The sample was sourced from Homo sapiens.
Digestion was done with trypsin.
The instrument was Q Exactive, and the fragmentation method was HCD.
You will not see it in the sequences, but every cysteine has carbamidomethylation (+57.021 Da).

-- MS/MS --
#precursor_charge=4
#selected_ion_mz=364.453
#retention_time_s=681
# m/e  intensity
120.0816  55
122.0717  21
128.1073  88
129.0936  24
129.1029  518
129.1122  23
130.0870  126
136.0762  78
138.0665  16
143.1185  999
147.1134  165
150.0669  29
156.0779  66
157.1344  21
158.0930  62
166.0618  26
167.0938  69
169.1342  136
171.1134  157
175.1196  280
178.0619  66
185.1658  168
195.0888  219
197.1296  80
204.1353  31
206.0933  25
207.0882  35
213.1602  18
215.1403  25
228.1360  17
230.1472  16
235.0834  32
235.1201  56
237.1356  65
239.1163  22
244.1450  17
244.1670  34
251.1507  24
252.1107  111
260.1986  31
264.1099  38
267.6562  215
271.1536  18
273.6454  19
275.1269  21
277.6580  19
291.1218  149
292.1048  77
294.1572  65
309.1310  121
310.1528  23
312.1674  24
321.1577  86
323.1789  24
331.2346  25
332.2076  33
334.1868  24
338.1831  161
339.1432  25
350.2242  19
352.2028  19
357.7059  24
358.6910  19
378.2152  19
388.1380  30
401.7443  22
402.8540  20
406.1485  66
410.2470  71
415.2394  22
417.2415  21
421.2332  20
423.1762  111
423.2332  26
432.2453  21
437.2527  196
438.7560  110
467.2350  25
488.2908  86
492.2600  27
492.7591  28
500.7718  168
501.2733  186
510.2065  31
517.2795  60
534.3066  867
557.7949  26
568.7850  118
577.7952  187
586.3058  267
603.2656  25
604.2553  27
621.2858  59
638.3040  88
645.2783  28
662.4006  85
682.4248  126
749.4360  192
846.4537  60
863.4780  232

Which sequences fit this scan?
IGIGNHNSKPVYR
ID confidence: 0.99

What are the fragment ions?
136.08: imm. Y
143.12: a2
158.09: y1-NH3
169.13: int(PV-CO)
171.11: b2
175.12: y1
197.13: int(PV)
228.14: int(GIG)
252.11: int(NH)
267.66: y4++
309.13: int(GNH)
321.16: y2-NH3
334.19: y8+++
338.18: y2
339.14: int(HNS)
423.18: int(GNHN)
423.23: y7-H2O++
432.25: y7++
437.25: y3
467.24: int(HNSK)
488.29: int(KPVY)
492.26: y8-NH3++
492.76: y8-NH3++ isotope
500.77: y8++
501.27: y8++ isotope
517.28: y4-NH3
534.31: y4
557.79: y9++
577.80: y10-NH3++
586.31: y10++
662.40: y5
749.44: y6
846.45: y7-NH3
863.48: y7

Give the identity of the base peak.
Identity of m/z 143.1185: a2 - the first 2 residues (IG), charge 1+, minus CO.

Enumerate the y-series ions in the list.
y1, y2, y3, y4, y5, y6, y7, y8, y9 and y10.

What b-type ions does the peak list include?
b2.

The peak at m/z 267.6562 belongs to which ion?
The identity of the m/z 267.6562 peak is y4++: the last 4 residues (PVYR), charge 2+.